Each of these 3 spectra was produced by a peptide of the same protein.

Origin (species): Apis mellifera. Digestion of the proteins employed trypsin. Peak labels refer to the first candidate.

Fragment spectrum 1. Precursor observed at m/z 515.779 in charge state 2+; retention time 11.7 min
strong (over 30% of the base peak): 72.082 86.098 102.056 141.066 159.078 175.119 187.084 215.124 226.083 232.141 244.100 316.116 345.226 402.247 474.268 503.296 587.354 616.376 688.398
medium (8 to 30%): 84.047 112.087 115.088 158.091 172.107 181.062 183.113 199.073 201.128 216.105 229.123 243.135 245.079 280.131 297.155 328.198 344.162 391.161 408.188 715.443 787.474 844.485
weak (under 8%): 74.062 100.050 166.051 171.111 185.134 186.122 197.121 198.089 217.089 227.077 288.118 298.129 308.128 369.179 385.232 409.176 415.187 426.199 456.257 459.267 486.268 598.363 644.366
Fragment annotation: 175.119 -> y1, 232.141 -> y2, 345.226 -> y3, 402.247 -> y4, 503.296 -> y5, 616.376 -> y6, 715.443 -> y7, 844.485 -> y8, 316.116 -> b3, 415.187 -> b4, 158.091 -> y1-NH3, 328.198 -> y3-NH3, 486.268 -> y5-NH3, 598.363 -> y6-H2O, 159.078 -> a2, 288.118 -> a3, 171.111 -> int GL, 229.123 -> int EV, 245.079 -> int DE, 72.082 -> Imm-V, 74.062 -> Imm-T, 84.047 -> Imm-E-H2O, 86.098 -> Imm-L/I, 102.056 -> Imm-E, 112.087 -> Imm-R-NH3
Rank 1: ADEVLTGLGR (prob. 99%)

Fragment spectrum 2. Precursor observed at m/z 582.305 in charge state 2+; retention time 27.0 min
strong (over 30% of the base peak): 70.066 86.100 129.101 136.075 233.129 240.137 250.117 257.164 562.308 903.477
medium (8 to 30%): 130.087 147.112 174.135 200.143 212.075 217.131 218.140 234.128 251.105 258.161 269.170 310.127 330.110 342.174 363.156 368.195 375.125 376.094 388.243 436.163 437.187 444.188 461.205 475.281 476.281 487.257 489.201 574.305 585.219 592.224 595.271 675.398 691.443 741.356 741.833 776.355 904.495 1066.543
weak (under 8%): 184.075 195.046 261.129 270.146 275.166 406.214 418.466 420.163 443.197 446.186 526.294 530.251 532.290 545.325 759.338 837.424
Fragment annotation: 147.112 -> y1, 275.166 -> y2, 388.243 -> y3, 475.281 -> y4, 562.308 -> y5, 675.398 -> y6, 903.477 -> y8, 1066.543 -> y9, 261.129 -> b2, 489.201 -> b4, 776.355 -> b7, 129.101 -> y1-H2O, 130.087 -> y1-NH3, 759.338 -> b7-NH3, 233.129 -> a2, 461.205 -> a4, 342.174 -> int NNL, 70.066 -> Imm-P, 136.075 -> Imm-Y, 234.128 -> a2 isotope, 904.495 -> y8 isotope
Rank 1: PYNNLSSLQK (prob. 99%)

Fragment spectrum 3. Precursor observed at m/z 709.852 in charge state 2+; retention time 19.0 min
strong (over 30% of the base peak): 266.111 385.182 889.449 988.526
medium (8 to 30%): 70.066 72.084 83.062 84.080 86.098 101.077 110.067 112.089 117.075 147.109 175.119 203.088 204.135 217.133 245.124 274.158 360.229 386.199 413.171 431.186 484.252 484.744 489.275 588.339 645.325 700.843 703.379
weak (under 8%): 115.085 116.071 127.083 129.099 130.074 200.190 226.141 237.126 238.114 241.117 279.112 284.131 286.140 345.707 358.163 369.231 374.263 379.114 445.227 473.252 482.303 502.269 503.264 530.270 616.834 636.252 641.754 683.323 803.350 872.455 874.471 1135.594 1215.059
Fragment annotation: 175.119 -> y1, 360.229 -> y3, 489.275 -> y4, 588.339 -> y5, 703.379 -> y6, 889.449 -> y7, 445.227 -> y7 2+, 988.526 -> y8, 1135.594 -> y9, 616.834 -> y10 2+, 645.325 -> y11 2+, 284.131 -> b3, 431.186 -> b4, 530.270 -> b5, 872.455 -> y7-NH3, 266.111 -> b3-H2O, 413.171 -> b4-H2O, 502.269 -> a5, 700.843 -> precursor-H2O 2+, 217.133 -> int PF-CO, 245.124 -> int PF, 286.140 -> int VEG, 70.066 -> Imm-P, 84.080 -> Imm-K-NH3, 112.089 -> Imm-R-NH3
Rank 1: EGPFVWDVEGKR (prob. 99%)

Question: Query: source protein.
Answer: Ornithine aminotransferase, mitochondrial (410582, A0A7M7IW91).

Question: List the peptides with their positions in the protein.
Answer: EGPFVWDVEGKR (55-66), PYNNLSSLQK (258-267), ADEVLTGLGR (312-321).

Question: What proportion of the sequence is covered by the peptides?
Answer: 32 out of 490 residues (7%).